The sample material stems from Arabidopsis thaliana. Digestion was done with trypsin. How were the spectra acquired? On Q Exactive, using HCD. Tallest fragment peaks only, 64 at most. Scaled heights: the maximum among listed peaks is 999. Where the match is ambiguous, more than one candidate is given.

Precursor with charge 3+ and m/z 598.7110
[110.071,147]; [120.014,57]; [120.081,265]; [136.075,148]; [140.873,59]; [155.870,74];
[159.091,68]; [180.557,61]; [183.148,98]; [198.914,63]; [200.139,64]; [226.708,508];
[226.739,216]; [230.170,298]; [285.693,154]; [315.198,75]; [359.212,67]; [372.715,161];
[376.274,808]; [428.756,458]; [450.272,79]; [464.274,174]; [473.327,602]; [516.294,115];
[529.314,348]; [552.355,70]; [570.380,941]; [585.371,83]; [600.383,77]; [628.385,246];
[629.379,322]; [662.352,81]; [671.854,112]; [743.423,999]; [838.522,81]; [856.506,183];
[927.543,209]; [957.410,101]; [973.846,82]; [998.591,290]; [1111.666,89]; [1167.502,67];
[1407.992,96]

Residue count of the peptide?
A total of 13 residues.

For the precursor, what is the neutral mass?
Neutral mass = 3 × (m/z − 1.00728) = 1793.111 Da.

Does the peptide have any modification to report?
Yes. Modification entry: a TMT 6/10/11-plex tag on the N-terminus and a TMT 6/10/11-plex tag on K13.

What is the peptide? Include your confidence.
(+229.16)-AQSINIAALIPPK(+229.16) 99%

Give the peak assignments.
743.423	b5
570.380	y3
376.274	y1
473.327	y2
629.379	b4
230.170	cleaved tag
927.543	b7
856.506	b6
285.693	y3^2+
516.294	b3
1111.666	b9

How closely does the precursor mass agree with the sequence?
m/z (calc) = 598.7133; error = -3.8 ppm.

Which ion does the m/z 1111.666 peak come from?
m/z 1111.666 is due to b9, that is, the first 9 residues (AQSINIAAL), charge 1+.

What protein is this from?
Pentatricopeptide repeat-containing protein At3g49240, mitochondrial (EMB1796, Q9M3A8), residues 572 to 584; the same sequence is also encoded elsewhere (other genes: 1).

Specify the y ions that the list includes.
y1, y2 and y3.